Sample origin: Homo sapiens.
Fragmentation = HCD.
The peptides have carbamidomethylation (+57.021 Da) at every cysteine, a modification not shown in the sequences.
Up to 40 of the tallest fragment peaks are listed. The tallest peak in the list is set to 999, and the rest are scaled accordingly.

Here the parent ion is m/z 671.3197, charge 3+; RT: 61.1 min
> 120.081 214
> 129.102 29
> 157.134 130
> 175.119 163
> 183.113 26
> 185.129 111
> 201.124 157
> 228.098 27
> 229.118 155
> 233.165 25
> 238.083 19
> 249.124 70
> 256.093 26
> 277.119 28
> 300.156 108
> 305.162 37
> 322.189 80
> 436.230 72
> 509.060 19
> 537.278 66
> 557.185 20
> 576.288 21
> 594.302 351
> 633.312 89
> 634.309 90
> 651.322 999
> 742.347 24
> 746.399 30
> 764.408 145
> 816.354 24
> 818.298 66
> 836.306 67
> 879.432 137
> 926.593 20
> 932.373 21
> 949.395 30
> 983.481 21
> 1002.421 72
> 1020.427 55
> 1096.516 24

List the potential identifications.
DGTENGDFLALDLGGTNFR - 99%

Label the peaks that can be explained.
651.322: y6; 594.302: y5; 120.081: F immonium; 175.119: y1; 201.124: int. LD-CO; 229.118: int. LD; 764.408: y7; 879.432: y8; 157.134: int. LA-CO; 185.129: int. LA; 300.156: int. ALD; 633.312: y6-H2O; 322.189: y2; 1002.421: b10-H2O; 436.230: y3; 836.306: b8; 537.278: y4; 818.298: b8-H2O; 1020.427: b10; 305.162: y2-NH3; 746.399: y7-H2O; 949.395: b9; 256.093: b3-H2O; 576.288: y5-H2O; 932.373: b9-NH3; 557.185: b6-NH3

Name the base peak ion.
The peak at m/z 651.322 is assigned to y6, which represents the last 6 residues (GGTNFR), charge 1+.

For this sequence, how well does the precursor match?
The deviation from the calculated m/z of 671.3167 is +4.5 ppm.